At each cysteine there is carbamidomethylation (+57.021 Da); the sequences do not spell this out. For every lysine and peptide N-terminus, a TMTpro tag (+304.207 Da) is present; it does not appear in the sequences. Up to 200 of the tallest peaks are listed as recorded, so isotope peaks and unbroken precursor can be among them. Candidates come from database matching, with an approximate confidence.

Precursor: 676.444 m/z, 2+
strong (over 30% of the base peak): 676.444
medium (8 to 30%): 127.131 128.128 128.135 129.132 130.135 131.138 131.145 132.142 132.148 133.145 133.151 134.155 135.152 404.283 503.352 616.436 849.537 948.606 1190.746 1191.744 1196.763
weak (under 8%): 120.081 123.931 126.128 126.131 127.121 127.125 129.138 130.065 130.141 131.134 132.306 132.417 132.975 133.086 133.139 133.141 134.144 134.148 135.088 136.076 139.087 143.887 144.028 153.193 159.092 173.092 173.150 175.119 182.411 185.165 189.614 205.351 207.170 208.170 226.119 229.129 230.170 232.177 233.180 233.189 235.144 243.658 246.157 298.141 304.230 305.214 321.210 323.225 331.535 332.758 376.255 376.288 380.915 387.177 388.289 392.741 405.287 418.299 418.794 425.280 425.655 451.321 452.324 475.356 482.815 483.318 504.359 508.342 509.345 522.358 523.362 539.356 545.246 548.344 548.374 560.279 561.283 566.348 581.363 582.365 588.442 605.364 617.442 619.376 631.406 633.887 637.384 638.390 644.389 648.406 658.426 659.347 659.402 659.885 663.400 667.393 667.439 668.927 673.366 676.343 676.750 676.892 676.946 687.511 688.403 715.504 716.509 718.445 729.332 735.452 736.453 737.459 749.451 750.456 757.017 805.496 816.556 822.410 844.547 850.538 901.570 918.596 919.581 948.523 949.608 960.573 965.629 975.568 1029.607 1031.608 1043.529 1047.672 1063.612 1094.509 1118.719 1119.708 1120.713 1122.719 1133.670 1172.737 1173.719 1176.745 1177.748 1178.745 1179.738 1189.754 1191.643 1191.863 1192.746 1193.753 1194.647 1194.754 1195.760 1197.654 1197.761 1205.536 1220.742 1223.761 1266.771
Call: VVLVEGK
Certainty: almost certain
Backbone bonds with an ion: 6 of 6 | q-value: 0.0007 | Taxon: Mus musculus | Precursor neutral mass: 1350.873 Da | Order not fixed by the main ion series: none
Peak identities: 676.444 [prec++], 132.142 [reporter], 133.145 [reporter], 132.148 [reporter], 404.283 [b1], 135.152 [reporter], 948.606 [y6], 129.132 [reporter], 131.138 [reporter], 616.436 [b3], 131.145 [reporter], 127.131 [reporter], 503.352 [b2], 128.135 [reporter], 130.135 [reporter], 128.128 [reporter], 134.155 [reporter], 133.151 [reporter], 849.537 [y5], 127.125 [reporter], 637.384 [y3], 508.342 [y2], 134.148 [reporter], 715.504 [b4], 130.141 [reporter], 129.138 [reporter], 736.453 [y4], 844.547 [b5], 676.946 [prec++ iso1], 376.288 [a1], 126.128 [reporter], 451.321 [y1], 305.214 [tag ion], 901.570 [b6], 667.439 [prec-H2O++], 619.376 [y3-H2O], 588.442 [a3], 949.608 [y6 iso1], 475.356 [a2], 131.134 [reporter], 716.509 [b4 iso1], 405.287 [b1 iso1], 617.442 [b3 iso1], 134.144 [reporter], 452.324 [y1 iso1], 850.538 [y5 iso1], 687.511 [a4], 509.345 [y2 iso1], 816.556 [a5], 133.141 [reporter], 504.359 [b2 iso1], 127.121 [reporter], 133.139 [reporter], 737.459 [y4 iso1], 126.131 [reporter], 638.390 [y3 iso1], 718.445 [y4-H2O]

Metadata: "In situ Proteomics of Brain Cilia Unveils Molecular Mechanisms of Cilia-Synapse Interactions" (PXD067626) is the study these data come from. The sample under study is from Mus musculus. Conditions of this sample: extract: streptavidin-enriched biotinylated proteins; fraction: fraction 7. The proteins were cleaved with trypsin. Dissociation method: HCD.